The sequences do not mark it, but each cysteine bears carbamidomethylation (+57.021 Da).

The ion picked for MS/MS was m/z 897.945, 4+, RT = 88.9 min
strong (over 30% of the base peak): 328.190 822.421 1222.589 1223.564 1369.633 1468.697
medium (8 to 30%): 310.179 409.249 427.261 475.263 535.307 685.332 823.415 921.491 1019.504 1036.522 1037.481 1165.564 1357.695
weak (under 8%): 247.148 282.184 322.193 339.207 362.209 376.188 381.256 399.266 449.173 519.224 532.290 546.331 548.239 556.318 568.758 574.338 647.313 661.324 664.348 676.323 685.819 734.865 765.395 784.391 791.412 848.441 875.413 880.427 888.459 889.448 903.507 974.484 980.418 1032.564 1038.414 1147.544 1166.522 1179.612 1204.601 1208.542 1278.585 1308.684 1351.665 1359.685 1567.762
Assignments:
1019.504 y10
1357.695 y13 +PLQ
980.418 b8
519.224 b9²⁺ +G
568.758 b10²⁺ +V
1278.585 b12 +AA
First choice: HQQEQEAEGVAAPADPEMVTLPLQPSSTMGQVGR
Estimated probability: 0.60
Neutral mass: 3587.751 Da

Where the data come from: This sample is of Homo sapiens origin. Sample conditions: strain: HK-2; material: cells; treatment: sodium oxalate. Proteins were cut into peptides with trypsin. The instrument was Q Exactive, and the fragmentation method was HCD.